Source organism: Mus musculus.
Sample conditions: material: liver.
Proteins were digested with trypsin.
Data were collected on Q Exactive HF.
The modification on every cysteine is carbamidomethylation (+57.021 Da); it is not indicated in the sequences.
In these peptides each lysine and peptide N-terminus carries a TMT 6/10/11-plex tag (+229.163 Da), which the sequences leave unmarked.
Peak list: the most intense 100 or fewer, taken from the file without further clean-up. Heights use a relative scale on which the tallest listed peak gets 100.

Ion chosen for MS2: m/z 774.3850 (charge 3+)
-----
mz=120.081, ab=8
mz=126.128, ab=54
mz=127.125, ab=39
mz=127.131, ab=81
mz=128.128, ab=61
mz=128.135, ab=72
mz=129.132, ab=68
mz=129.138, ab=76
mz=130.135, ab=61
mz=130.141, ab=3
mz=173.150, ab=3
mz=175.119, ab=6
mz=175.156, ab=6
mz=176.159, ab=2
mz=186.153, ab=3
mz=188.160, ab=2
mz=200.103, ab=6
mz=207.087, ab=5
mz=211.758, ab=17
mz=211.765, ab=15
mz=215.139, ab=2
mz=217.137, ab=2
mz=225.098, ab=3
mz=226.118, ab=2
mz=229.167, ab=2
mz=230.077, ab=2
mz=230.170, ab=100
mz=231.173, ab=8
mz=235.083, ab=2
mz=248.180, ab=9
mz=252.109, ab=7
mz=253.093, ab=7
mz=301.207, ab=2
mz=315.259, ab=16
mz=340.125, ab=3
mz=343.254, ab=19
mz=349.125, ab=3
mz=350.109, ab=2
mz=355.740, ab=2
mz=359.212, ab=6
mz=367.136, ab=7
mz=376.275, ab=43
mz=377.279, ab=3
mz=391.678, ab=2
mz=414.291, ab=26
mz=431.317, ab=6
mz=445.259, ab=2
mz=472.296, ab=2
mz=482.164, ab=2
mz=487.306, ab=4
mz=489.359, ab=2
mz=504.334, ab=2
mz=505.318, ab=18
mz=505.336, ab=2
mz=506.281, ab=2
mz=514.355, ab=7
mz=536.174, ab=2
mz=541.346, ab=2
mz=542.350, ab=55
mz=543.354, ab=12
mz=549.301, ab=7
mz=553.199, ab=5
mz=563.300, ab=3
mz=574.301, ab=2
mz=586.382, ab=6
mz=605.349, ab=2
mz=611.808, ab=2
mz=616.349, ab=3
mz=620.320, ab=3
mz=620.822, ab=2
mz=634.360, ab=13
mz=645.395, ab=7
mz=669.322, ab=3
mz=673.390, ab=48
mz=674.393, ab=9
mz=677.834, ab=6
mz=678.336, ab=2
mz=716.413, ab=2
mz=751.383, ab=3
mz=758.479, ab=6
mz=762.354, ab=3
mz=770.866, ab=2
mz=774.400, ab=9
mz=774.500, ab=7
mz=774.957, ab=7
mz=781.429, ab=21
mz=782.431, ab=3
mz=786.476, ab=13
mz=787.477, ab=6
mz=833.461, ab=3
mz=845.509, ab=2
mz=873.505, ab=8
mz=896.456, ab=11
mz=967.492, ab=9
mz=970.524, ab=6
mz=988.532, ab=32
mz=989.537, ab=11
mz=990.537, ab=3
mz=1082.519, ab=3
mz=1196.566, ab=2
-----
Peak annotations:
230.170  tag ion
127.131  tag reporter
129.138  tag reporter
128.135  tag reporter
129.132  tag reporter
128.128  tag reporter
130.135  tag reporter
542.350  b3+
126.128  tag reporter
673.390  b4+
376.275  y1+
127.125  tag reporter
988.532  b7+
414.291  b2+
781.429  y4+
343.254  b1+
505.318  y2+
315.259  a1+
634.360  y3+
786.476  b5+
543.354  b3+ 13C
989.537  b7+ 13C
896.456  y5+
967.492  y6+
674.393  b4+ 13C
231.173  tag ion 13C
120.081  F immonium
873.505  b6+
645.395  a4+
253.093  int DH
367.136  int DHN
514.355  a3+
252.109  int HN
787.477  b5+ 13C
677.834  b10++
200.103  int AQ
758.479  a5+
970.524  b7-H2O+
487.306  y2-H2O+
225.098  int DH-CO
1082.519  y7+
340.125  int SDH
377.279  y1+ 13C
563.300  b8++
620.320  b9++
669.322  b10-NH3++
990.537  b7+ 13C2
616.349  y3-H2O+
782.431  y4+ 13C
130.141  tag reporter
762.354  b12-NH3++
770.866  b12++
620.822  b9++ 13C
611.808  b9-NH3++
482.164  int DHND
1196.566  y8+
845.509  a6+
678.336  b10++ 13C
230.077  int ND
Rank 1: LAQMISDHNDADFEEK - very high
Modifications: only the fixed ones
Precursor error: -3.4 ppm
Backbone bonds with an ion: 15 of 15
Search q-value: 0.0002
Residues the ladder does not order: none